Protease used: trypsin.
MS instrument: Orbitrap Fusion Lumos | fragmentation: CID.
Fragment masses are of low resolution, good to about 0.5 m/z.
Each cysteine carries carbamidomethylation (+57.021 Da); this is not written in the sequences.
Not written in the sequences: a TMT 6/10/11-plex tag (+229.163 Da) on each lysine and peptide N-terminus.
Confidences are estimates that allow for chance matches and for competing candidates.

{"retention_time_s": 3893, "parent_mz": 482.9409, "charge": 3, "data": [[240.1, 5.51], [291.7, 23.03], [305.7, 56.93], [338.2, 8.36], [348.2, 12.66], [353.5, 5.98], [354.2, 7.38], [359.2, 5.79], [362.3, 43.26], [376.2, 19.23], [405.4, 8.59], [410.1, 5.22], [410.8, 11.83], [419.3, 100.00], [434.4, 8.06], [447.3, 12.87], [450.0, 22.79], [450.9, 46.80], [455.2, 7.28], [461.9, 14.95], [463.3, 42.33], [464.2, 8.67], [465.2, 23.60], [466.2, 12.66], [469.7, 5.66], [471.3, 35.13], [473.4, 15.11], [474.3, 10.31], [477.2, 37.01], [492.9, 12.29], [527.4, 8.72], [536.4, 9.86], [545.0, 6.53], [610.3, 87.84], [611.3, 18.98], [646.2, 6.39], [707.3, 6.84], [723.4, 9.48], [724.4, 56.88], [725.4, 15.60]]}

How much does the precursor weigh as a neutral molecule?
From (m/z − 1.00728) × 3 we get 1445.801 Da.

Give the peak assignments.
376.2 y1
463.3 y2
724.4 y4
545.0 y7^2
359.2 b1
723.4 b4
362.3 b4^2
492.9 b6^2
536.4 b7^2
707.3 y4-17
455.2 b2-18
527.4 b7-18^2
305.7 b3^2 or y3^2
419.3 y5^2 or b5^2
610.3 y3 or b3
477.2 p-18^3
464.2 y2 13C
725.4 y4 13C

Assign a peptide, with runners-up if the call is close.
ENHLNFSK (0.99)